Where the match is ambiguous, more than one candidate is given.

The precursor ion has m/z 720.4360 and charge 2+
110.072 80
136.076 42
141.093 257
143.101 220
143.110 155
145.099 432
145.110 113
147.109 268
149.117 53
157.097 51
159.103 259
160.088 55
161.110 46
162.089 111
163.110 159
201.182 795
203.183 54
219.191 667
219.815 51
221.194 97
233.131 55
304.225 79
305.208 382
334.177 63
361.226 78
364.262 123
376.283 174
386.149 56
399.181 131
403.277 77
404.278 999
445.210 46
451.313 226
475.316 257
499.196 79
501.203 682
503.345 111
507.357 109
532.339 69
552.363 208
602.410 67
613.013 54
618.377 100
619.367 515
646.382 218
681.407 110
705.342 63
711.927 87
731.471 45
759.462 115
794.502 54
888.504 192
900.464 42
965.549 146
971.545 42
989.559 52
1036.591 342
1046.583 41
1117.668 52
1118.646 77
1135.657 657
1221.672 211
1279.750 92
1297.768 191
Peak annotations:
m/z 451.313: y(1)
m/z 552.363: y(2)
m/z 681.407: y(3)
m/z 794.502: y(4)
m/z 965.549: y(6)
m/z 1036.591: y(7)
m/z 404.278: b(1)
m/z 475.316: b(2)
m/z 532.339: b(3)
m/z 646.382: b(4)
m/z 759.462: b(5)
m/z 888.504: b(6)
m/z 989.559: b(7)
m/z 971.545: b(7)-H2O
m/z 376.283: a(1)
m/z 731.471: a(5)
m/z 711.927: parent-NH3^2+
m/z 305.208: tag ion
Proposed peptide: [iTRAQ8plex]-VAGNLETK[iTRAQ8plex]
Confidence: 0.99
Next best: none
Modified residues: an iTRAQ 8-plex tag on the N-terminus and an iTRAQ 8-plex tag on K8
Elemental formula: C49[13C]14H110N16[15N]2O19
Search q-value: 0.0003
From protein: Voltage-dependent anion-selective channel (C7M84_004204, A0A423TL51)
Protein positions: 53-60
Organism: Penaeus vannamei
Neutral mass: 1438.857 Da

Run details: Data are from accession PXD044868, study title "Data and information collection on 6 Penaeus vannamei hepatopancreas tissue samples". Taxon: Penaeus vannamei. Sample conditions: material: hepatopancreas; treatment: white spot syndrome virus infection; time: 12 h post infection. Digestion: trypsin. Measured on Q Exactive HF.